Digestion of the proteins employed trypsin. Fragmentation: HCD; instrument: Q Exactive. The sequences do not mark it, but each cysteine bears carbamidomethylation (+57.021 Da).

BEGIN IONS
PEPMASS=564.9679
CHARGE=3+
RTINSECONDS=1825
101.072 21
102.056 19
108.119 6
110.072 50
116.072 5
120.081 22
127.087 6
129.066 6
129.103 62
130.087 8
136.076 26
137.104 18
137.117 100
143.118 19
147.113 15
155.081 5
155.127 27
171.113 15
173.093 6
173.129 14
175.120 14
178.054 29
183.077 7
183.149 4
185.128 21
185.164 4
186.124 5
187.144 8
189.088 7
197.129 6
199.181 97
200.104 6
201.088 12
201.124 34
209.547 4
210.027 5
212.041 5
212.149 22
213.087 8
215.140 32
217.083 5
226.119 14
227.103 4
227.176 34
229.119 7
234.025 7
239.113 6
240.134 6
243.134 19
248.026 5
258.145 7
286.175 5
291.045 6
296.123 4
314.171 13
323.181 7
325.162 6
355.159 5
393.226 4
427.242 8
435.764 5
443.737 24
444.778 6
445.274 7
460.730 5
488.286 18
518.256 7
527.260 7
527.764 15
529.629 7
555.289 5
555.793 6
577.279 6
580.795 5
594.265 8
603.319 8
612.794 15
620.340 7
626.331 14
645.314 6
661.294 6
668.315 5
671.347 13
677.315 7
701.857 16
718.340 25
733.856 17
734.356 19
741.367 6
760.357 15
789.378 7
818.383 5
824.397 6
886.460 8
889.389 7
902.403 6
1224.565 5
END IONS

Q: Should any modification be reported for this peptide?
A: Yes. To be listed: a heavy SILAC label on K7, oxidation on M8 and a heavy SILAC label on K16.

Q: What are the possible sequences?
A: IILEAEK[+8.0142]M[+15.9949]DGAASQGK[+8.0142] (confident, 99%)

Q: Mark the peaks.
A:
ion	m/z
y1 +K[+8.0142]	155.127
y2 +G	212.149
y4 +SQ	427.242
y7 +GAA	626.331
y8 +D	741.367
y11^2 +EK[+8.0142]M[+15.9949]	577.279
y12 +A	1224.565
y12^2	612.794
y13^2 +E	677.315
y14^2 +L	733.856
b2 +II	227.176
y1-H2O	137.117
y3-NH3	323.181
y9-CH4SO	824.397
y12-CH4SO^2	580.795
y13-H2O^2	668.315
y14-CH4SO^2	701.857
a2	199.181
int. GAA	200.104
int. LEA	314.171
imm Q	101.072
imm E	102.056
y14^2 M+1	734.356

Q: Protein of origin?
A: GTP-binding protein Rheb (RHEB, Q15382, Homo sapiens), residues 163 to 178.

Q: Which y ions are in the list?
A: y1, y2, y4, y7, y8, y11, y12, y13 and y14.